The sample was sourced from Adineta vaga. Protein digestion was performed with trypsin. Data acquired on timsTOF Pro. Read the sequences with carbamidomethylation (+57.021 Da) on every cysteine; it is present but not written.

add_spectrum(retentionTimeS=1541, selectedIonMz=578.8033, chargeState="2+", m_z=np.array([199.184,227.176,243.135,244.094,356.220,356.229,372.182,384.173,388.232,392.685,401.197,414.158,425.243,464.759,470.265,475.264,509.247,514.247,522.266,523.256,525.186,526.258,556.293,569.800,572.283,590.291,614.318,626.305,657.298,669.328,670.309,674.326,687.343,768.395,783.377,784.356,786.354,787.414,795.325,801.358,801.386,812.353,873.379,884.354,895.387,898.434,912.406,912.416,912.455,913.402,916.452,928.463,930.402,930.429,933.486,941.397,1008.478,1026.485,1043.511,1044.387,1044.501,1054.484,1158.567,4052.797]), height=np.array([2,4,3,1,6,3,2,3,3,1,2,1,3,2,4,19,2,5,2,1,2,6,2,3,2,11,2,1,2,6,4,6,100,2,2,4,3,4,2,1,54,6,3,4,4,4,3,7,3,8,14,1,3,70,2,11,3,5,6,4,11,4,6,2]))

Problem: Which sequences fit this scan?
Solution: LLENPDSNVR, probability 99%

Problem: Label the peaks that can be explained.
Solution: y6 at 687.343 | y8 at 930.429 | y7 at 801.386 | y4 at 475.264 | y5 at 590.291 | y8-NH3 at 913.402 | y8-H2O at 912.416 | b3 at 356.220 | y6-H2O at 669.328 | y9 at 1043.511 | y9-NH3 at 1026.485 | y7-NH3 at 784.356 | b2 at 227.176 | b4 at 470.265 | LE internal at 243.135 | precursor-H2O++ at 569.800 | y3 at 388.232 | y5-H2O at 572.283 | y7++ at 401.197 | y9++ at 522.266 | a2 at 199.184 | y7-H2O at 783.377 | y7-NH3++ at 392.685 | EN internal at 244.094